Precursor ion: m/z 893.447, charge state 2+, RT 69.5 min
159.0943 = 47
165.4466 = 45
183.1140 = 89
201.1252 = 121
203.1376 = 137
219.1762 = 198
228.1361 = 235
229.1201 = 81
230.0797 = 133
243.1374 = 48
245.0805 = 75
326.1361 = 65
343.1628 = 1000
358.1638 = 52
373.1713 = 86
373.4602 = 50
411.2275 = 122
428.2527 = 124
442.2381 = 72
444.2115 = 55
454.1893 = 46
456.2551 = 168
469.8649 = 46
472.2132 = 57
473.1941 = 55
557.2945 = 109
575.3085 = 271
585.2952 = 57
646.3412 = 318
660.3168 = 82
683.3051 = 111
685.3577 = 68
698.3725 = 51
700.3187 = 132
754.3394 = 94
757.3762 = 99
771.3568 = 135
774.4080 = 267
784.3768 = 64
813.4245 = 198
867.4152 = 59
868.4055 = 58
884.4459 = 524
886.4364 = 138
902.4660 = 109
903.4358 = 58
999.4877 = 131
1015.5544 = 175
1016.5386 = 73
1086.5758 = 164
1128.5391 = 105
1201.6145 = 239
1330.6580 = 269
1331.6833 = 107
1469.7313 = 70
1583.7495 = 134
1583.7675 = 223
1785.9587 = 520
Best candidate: LNDLEDALQQAKEDLA
How sure: almost certain
Mods: none | Formula: C75H124N20O30 | Monoisotopic mass: 1784.8792 Da | Share of listed intensity explained: 68% | Backbone bonds with an ion: 11 of 15 | Protein: Keratin, type II cytoskeletal 1 (KRT1, P04264) | Position in protein: 444-459 | Taxon: Homo sapiens | Measured neutral mass: 1784.879 Da | Termini: one end was not made by the enzyme | Residues whose order the peaks leave open: L1-N2, K12-D14, L15-A16
Matched peaks:
159.0943 = 47 (n/a)
165.4466 = 45 (n/a)
183.1140 = 89 (n/a)
201.1252 = 121 (int. DL-CO)
203.1376 = 137 (y2)
219.1762 = 198 (n/a)
228.1361 = 235 (b2)
229.1201 = 81 (int. DL)
230.0797 = 133 (int. ND)
243.1374 = 48 (int. LE)
245.0805 = 75 (int. ED)
326.1361 = 65 (b3-NH3)
343.1628 = 1000 (b3)
358.1638 = 52 (int. DLE)
373.1713 = 86 (int. KED)
373.4602 = 50 (n/a)
411.2275 = 122 (n/a)
428.2527 = 124 (a4)
442.2381 = 72 (n/a)
444.2115 = 55 (int. AKED)
454.1893 = 46 (n/a)
456.2551 = 168 (b4)
469.8649 = 46 (n/a)
472.2132 = 57 (n/a)
473.1941 = 55 (int. DLED)
557.2945 = 109 (y5-H2O)
575.3085 = 271 (y5)
585.2952 = 57 (b5)
646.3412 = 318 (y6)
660.3168 = 82 (n/a)
683.3051 = 111 (b6-NH3)
685.3577 = 68 (n/a)
698.3725 = 51 (n/a)
700.3187 = 132 (b6)
754.3394 = 94 (b7-NH3)
757.3762 = 99 (y7-NH3)
771.3568 = 135 (b7)
774.4080 = 267 (y7)
784.3768 = 64 (n/a)
813.4245 = 198 (n/a)
867.4152 = 59 (b8-NH3)
868.4055 = 58 (n/a)
884.4459 = 524 (b8)
886.4364 = 138 (n/a)
902.4660 = 109 (y8)
903.4358 = 58 (n/a)
999.4877 = 131 (n/a)
1015.5544 = 175 (y9)
1016.5386 = 73 (n/a)
1086.5758 = 164 (y10)
1128.5391 = 105 (n/a)
1201.6145 = 239 (y11)
1330.6580 = 269 (y12)
1331.6833 = 107 (n/a)
1469.7313 = 70 (n/a)
1583.7495 = 134 (b14)
1583.7675 = 223 (n/a)
1785.9587 = 520 (n/a)

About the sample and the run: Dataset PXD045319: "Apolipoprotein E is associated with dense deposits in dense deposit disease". The sample derives from Homo sapiens. Sample details: material: laser-microdissected glomeruli (FFPE kidney biopsy); clinical group: C3 glomerulonephritis. Protein cleavage by trypsin.